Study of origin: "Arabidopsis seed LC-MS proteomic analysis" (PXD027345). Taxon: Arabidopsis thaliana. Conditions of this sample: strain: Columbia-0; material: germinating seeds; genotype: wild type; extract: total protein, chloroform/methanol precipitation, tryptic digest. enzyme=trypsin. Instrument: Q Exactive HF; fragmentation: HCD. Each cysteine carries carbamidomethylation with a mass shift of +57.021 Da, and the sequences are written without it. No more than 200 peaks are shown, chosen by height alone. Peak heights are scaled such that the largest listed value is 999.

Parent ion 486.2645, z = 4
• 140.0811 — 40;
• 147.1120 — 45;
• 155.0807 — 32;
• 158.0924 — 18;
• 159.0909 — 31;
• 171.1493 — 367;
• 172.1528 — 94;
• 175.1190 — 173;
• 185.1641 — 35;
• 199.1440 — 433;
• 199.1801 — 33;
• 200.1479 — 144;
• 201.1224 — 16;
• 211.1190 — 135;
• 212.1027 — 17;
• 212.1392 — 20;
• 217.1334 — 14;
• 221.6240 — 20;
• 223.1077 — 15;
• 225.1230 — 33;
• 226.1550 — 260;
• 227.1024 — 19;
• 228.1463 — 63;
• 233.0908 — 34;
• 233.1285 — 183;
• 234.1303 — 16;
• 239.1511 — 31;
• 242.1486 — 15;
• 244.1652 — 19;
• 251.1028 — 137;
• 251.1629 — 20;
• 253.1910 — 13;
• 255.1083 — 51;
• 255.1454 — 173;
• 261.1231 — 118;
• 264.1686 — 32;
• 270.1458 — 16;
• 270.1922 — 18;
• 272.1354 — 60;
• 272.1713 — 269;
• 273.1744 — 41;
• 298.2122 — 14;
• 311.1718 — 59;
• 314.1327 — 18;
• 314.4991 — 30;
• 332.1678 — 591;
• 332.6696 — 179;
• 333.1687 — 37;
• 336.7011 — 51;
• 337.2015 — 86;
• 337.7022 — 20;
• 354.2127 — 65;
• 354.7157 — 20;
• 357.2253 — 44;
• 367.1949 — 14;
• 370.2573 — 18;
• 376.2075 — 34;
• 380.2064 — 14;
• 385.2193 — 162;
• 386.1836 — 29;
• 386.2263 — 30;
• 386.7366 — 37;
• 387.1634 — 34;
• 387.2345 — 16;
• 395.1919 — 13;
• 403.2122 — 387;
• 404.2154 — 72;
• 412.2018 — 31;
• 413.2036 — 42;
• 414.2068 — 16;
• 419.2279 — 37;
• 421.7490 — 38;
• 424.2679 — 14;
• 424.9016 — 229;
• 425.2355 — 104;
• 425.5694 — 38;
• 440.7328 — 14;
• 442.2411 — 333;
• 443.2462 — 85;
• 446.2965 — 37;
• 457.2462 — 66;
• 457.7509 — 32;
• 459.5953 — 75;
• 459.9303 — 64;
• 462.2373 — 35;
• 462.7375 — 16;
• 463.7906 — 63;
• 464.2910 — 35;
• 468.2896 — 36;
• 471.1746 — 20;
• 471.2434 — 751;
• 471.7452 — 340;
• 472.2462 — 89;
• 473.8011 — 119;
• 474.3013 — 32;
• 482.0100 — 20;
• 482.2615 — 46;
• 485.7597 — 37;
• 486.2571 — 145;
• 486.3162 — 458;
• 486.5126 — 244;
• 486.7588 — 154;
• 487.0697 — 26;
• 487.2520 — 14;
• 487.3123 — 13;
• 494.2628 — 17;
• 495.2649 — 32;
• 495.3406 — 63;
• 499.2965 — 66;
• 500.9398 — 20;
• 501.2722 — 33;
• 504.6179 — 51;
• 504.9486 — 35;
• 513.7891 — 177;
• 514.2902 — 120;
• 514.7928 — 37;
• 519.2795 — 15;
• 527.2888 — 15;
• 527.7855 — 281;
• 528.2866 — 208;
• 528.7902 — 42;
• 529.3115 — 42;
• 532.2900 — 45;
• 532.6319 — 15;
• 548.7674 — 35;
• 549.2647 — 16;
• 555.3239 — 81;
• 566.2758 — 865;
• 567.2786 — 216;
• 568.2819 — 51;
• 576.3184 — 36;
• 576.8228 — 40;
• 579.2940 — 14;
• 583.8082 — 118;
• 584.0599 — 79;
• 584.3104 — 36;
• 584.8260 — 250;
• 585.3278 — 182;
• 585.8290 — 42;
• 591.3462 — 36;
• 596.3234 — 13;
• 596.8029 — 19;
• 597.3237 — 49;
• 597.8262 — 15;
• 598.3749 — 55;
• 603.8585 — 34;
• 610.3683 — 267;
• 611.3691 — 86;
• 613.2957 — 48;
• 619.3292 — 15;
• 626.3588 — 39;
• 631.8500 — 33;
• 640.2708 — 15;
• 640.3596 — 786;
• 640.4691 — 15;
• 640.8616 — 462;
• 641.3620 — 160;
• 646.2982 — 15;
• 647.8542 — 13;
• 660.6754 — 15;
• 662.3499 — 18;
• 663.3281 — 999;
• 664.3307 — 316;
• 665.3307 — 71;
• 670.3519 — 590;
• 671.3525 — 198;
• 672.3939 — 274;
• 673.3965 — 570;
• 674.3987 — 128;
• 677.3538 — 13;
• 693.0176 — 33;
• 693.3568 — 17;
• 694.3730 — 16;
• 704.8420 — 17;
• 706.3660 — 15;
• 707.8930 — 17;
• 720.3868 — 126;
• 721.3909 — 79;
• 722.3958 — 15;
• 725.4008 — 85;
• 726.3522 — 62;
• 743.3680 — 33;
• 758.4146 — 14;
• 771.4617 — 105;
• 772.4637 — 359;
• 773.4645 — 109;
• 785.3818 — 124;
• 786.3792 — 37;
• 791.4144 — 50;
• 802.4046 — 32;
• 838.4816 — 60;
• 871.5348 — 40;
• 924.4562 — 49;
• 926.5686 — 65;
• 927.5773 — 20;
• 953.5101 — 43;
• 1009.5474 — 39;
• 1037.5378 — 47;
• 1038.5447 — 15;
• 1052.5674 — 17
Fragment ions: 158.0924 -> y(1)-NH3, 175.1190 -> y(1), 211.1190 -> b(2)-NH3, 221.6240 -> b(4)++, 226.1550 -> internal PK, 228.1463 -> b(2), 233.1285 -> internal PY-CO, 234.1303 -> internal PY-CO iso1, 255.1454 -> y(2)-NH3, 261.1231 -> internal PY, 270.1922 -> internal RL, 272.1354 -> internal DR, 272.1713 -> y(2), 273.1744 -> y(2) iso1, 314.4991 -> b(8)+++, 332.1678 -> y(5)++, 332.6696 -> y(5)++ iso1, 333.1687 -> y(5)++ iso2, 385.2193 -> internal DRL, 386.1836 -> y(3)-NH3, 386.2263 -> internal DRL iso1, 387.1634 -> internal DDR, 403.2122 -> y(3), 404.2154 -> y(3) iso1, 424.9016 -> y(10)+++, 425.2355 -> y(10)+++ iso1, 425.5694 -> y(10)+++ iso2, 442.2411 -> b(4), 443.2462 -> b(4) iso1, 459.5953 -> b(12)+++, 459.9303 -> b(12)+++ iso1, 462.2373 -> b(8)-H2O++, 462.7375 -> b(8)-H2O++ iso1, 471.2434 -> b(8)++, 471.7452 -> b(8)++ iso1, 472.2462 -> b(8)++ iso2, 482.0100 -> p-NH3++++, 495.3406 -> internal RLPK, 500.9398 -> y(12)+++, 501.2722 -> y(12)+++ iso1, 527.7855 -> b(9)++, 528.2866 -> b(9)++ iso1, 528.7902 -> b(9)++ iso2, 555.3239 -> b(5), 566.2758 -> y(4), 567.2786 -> y(4) iso1, 568.2819 -> y(4) iso2, 631.8500 -> b(11)-NH3++, 640.3596 -> b(11)++, 640.8616 -> b(11)++ iso1, 641.3620 -> b(11)++ iso2, 646.2982 -> y(5)-NH3, 663.3281 -> y(5), 664.3307 -> y(5) iso1, 665.3307 -> y(5) iso2, 670.3519 -> b(6), 671.3525 -> b(6) iso1, 785.3818 -> b(7), 786.3792 -> b(7) iso1, 924.4562 -> b(8)-NH3, 1037.5378 -> b(9)-NH3, 1038.5447 -> b(9)-NH3 iso1
Candidates:
  ARVDLDDRLPKPYMPR (confidence 99%)
PTMs: none; Elemental formula: C85H140N26O24S; Monoisotopic mass: 1941.0255 Da; Error: +1.8 ppm; Precursor neutral mass: 1941.029 Da; Stretches of unproven order: A1-R2, V3-D4, P10-K11
Probable second peptide in the scan: VVVPESVLK/2 at m/z 485.30, with 147.1120 -> y(1), 199.1440 -> b(2), 298.2122 -> b(3), 446.2965 -> y(4), 672.3939 -> y(6), 771.4617 -> y(7)